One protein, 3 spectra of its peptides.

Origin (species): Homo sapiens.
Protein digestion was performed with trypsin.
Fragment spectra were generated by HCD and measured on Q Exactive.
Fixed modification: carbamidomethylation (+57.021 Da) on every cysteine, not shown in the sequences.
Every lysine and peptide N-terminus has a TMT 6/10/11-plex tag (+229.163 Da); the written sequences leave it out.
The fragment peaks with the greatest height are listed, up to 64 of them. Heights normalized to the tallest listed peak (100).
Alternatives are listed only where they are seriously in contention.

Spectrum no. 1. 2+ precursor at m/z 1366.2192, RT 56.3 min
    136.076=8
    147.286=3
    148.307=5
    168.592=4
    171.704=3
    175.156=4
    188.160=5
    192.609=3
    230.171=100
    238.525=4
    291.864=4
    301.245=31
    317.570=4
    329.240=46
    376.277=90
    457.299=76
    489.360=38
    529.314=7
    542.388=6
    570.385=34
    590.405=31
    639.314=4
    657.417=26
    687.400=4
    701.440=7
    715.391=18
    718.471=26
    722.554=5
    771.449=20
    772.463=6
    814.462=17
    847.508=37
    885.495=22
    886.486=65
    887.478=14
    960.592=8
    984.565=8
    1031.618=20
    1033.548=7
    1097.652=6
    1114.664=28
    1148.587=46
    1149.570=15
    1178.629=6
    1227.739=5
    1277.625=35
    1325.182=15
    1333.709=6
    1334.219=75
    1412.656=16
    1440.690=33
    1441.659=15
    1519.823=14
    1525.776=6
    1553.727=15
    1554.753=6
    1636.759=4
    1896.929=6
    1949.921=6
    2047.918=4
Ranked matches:
#1 VQLSNDFDEYIM(ox)AIEQTIK [99%]
Explained peaks: 136.076 imm. Y | 230.171 cleaved tag | 301.245 a1 | 329.240 b1 | 376.277 y1 | 457.299 b2 | 489.360 y2 | 542.388 a3 | 570.385 b3 | 590.405 y3 | 657.417 b4 | 701.440 y4-NH3 | 718.471 y4 | 771.449 b5 | 847.508 y5 | 886.486 b6 | 960.592 y6 | 1031.618 y7 | 1033.548 b7 | 1114.664 y8-CH4SO | 1148.587 b8 | 1277.625 b9 | 1334.219 precursor-CH4SO++ | 1440.690 b10

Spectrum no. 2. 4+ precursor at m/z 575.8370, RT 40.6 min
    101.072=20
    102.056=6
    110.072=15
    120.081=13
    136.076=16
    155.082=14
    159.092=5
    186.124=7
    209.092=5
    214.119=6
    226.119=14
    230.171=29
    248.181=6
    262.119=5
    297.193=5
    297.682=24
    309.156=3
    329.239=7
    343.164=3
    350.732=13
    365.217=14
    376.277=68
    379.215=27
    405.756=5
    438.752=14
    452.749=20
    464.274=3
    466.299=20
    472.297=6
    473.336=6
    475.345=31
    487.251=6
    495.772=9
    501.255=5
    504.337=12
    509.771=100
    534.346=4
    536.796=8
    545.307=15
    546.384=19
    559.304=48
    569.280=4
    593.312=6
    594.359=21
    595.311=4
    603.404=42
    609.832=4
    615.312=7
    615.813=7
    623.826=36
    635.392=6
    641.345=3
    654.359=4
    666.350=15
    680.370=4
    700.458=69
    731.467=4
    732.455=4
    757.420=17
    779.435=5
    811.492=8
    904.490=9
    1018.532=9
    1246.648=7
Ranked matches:
#1 VHQYFNVELIQPGAVK [99%]
Explained peaks: 101.072 imm. Q | 102.056 imm. E | 110.072 imm. H | 120.081 imm. F | 136.076 imm. Y | 155.082 internal PG | 186.124 internal NV-CO | 214.119 internal NV | 226.119 internal QP | 230.171 cleaved tag | 262.119 internal FN | 297.682 b3++ | 329.239 b1 | 343.164 internal NVE | 350.732 y5++ | 376.277 y1 | 379.215 b4++ | 452.749 b5++ | 466.299 b2 | 475.345 y2 | 501.255 b6-NH3++ | 509.771 b6++ | 546.384 y3 | 559.304 b7++ | 594.359 b3 | 603.404 y4 | 615.312 b8-NH3++ | 615.813 b8-NH3++ isotope | 623.826 b8++ | 680.370 b9++ | 700.458 y5 | 757.420 b4 | 811.492 y6-NH3 | 904.490 b5 | 1018.532 b6 | 1246.648 b8

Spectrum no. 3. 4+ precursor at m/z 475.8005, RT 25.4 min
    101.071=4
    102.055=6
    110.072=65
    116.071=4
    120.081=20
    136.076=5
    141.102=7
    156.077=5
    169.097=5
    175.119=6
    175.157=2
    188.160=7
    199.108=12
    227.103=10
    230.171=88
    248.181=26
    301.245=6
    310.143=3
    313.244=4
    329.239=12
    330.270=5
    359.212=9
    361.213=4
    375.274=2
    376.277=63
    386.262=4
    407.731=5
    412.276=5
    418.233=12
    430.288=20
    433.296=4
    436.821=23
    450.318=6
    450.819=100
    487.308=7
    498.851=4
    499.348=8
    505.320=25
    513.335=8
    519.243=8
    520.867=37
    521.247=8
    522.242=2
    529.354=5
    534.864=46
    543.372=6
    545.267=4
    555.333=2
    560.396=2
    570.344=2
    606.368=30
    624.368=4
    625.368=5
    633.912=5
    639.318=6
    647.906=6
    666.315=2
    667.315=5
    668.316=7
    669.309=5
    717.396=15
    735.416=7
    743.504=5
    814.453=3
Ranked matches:
#1 VTIKPAPETEK [99%]
Explained peaks: 102.055 imm. E | 141.102 internal PA-CO | 169.097 internal PA | 199.108 internal PE-CO | 227.103 internal PE | 230.171 cleaved tag | 301.245 a1 | 329.239 b1 | 376.277 y1 | 407.731 y5-H2O++ | 412.276 b2-H2O | 430.288 b2 | 450.819 b4++ | 487.308 y2-H2O | 499.348 b5++ | 505.320 y2 | 534.864 b6++ | 543.372 b3 | 606.368 y3 | 647.906 b8++ | 717.396 y4-H2O | 735.416 y4 | 814.453 y5-H2O

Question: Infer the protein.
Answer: Complement C3 (C3, P01024).